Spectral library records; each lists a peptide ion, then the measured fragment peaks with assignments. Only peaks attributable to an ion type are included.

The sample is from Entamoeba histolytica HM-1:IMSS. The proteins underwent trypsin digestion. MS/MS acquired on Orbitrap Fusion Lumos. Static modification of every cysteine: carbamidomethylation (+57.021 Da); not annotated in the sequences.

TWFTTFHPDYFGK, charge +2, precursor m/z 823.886
159.092 | 13 = imm(W); 185.092 | 12 = PD-CO internal;
186.124 | 8 = y2-H2O; 204.135 | 25 = y2;
213.087 | 12 = PD internal; 221.129 | 3 = FT-CO internal;
235.120 | 5 = HP internal; 249.124 | 6 = FT internal;
260.139 | 100 = a2; 270.124 | 3 = b2-H2O;
285.134 | 4 = FH internal; 288.134 | 82 = b2;
334.156 | 3 = WF internal; 351.203 | 17 = y3;
376.151 | 7 = PDY internal; 417.191 | 5 = b3-H2O;
432.204 | 4 = y7(2+); 435.203 | 11 = b3;
487.230 | 5 = TTFH internal; 514.265 | 15 = y4;
523.219 | 5 = PDYF internal; 619.285 | 4 = b5-H2O;
629.293 | 8 = y5; 671.315 | 3 = y11-H2O(2+);
680.325 | 6 = y11(2+); 708.337 | 5 = y6-H2O;
726.345 | 80 = y6; 773.362 | 7 = y12(2+);
845.394 | 9 = y7-H2O; 846.385 | 7 = y7-NH3;
863.404 | 22 = y7; 903.407 | 5 = b7-H2O;
921.426 | 5 = b7; 1111.516 | 17 = y9;
1194.556 | 4 = y10-H2O; 1212.567 | 37 = y10;
1268.576 | 4 = a10; 1296.566 | 3 = b10;
1341.625 | 6 = y11-H2O; 1359.638 | 41 = y11
Confidence: almost certain, 99%

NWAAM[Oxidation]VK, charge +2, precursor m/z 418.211
129.102 | 28 = y1-H2O; 130.086 | 19 = y1-NH3;
147.113 | 36 = y1; 159.092 | 40 = imm(W);
228.171 | 3 = y2-H2O; 246.182 | 17 = y2;
273.135 | 83 = a2; 283.119 | 5 = b2-H2O;
284.103 | 11 = b2-NH3; 290.117 | 19 = AAM[Oxidation] internal;
301.129 | 10 = b2; 318.147 | 3 = AM[Oxidation]V internal;
329.218 | 7 = y3-CH4SO; 352.676 | 18 = y6-NH3(2+);
361.191 | 4 = y6(2+); 372.167 | 2 = b3;
389.185 | 4 = AAM[Oxidation]V internal; 393.216 | 12 = y3;
400.255 | 14 = y4-CH4SO; 409.696 | 6 = precursor-NH3(2+);
464.254 | 47 = y4; 471.293 | 85 = y5-CH4SO;
535.290 | 100 = y5; 657.373 | 6 = y6-CH4SO;
721.372 | 3 = y6
Confidence: almost certain, 99%

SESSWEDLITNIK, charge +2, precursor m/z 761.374
157.061 | 6 = SS-H2O internal; 159.092 | 41 = imm(W);
175.071 | 5 = SS internal; 189.087 | 79 = a2;
197.128 | 3 = IT-H2O internal; 199.071 | 7 = b2-H2O;
201.123 | 6 = DL-CO internal; 215.139 | 3 = IT internal;
216.098 | 11 = TN internal; 217.082 | 100 = b2;
229.118 | 5 = DL internal; 245.077 | 4 = ED internal;
246.124 | 8 = SW-CO internal; 256.108 | 3 = SW-H2O internal;
260.197 | 12 = y2; 274.119 | 11 = SW internal;
286.103 | 22 = b3-H2O; 304.114 | 19 = b3;
311.171 | 3 = ITN-H2O internal; 316.130 | 6 = WE internal;
329.182 | 7 = ITN internal; 342.202 | 4 = DLI internal;
343.141 | 9 = SSW-H2O internal; 357.214 | 6 = y3-NH3;
358.162 | 6 = EDL internal; 361.151 | 3 = SSW internal;
373.135 | 19 = b4-H2O; 374.240 | 21 = y3;
391.145 | 3 = b4; 403.161 | 3 = SWE internal;
431.156 | 7 = WED internal; 442.266 | 4 = LITN internal;
458.261 | 6 = y4-NH3; 471.246 | 3 = EDLI internal;
475.288 | 66 = y4; 490.193 | 3 = ESSW internal;
518.188 | 4 = SWED internal; 544.240 | 4 = WEDL internal;
557.793 | 7 = y9-NH3(2+); 559.214 | 9 = b5-H2O;
588.371 | 29 = y5; 688.254 | 3 = b6-H2O;
701.455 | 23 = y6; 816.482 | 52 = y7;
821.295 | 2 = b7; 916.366 | 3 = b8-H2O;
927.514 | 10 = y8-H2O; 945.524 | 75 = y8;
1131.604 | 41 = y9; 1218.637 | 24 = y10;
1287.658 | 3 = y11-H2O; 1305.668 | 37 = y11
Confidence: almost certain, 99%

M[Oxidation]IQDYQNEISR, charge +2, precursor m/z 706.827
158.092 | 2 = y1-NH3; 175.119 | 9 = y1;
197.129 | 3 = b2-CH4SO; 233.132 | 100 = a2;
242.150 | 1 = IQ internal; 244.093 | 6 = QD internal;
245.124 | 2 = y2-NH3; 261.127 | 15 = b2;
262.151 | 14 = y2; 292.129 | 2 = YQ internal;
325.187 | 8 = b3-CH4SO; 357.177 | 1 = IQD internal;
358.209 | 1 = y3-NH3; 364.687 | 1 = y6-H2O(2+);
371.175 | 1 = b3-H2O; 372.157 | 1 = b3-NH3;
375.235 | 11 = y3; 389.185 | 9 = b3;
407.157 | 2 = QDY internal; 440.216 | 4 = b4-CH4SO;
486.266 | 1 = y4-H2O; 504.212 | 8 = b4;
504.277 | 8 = y4; 535.214 | 2 = QDYQ internal;
567.763 | 9 = y9-H2O(2+); 576.766 | 1 = y9(2+);
601.294 | 2 = y5-NH3; 618.321 | 20 = y5;
650.245 | 1 = b5-NH3; 667.271 | 1 = b5;
674.826 | 3 = precursor-CH4SO(2+); 675.327 | 4 = precursor-CH4SO(2+) M+1;
698.317 | 2 = precursor-NH3(2+); 728.368 | 3 = y6-H2O;
729.354 | 7 = y6-NH3; 746.378 | 22 = y6;
892.422 | 2 = y7-NH3; 909.442 | 42 = y7;
1006.458 | 1 = y8-H2O; 1007.443 | 3 = y8-NH3;
1024.468 | 55 = y8; 1087.499 | 2 = b9-CH4SO;
1134.514 | 10 = y9-H2O; 1135.502 | 28 = y9-NH3;
1152.527 | 73 = y9; 1265.611 | 7 = y10
Confidence: almost certain, 99%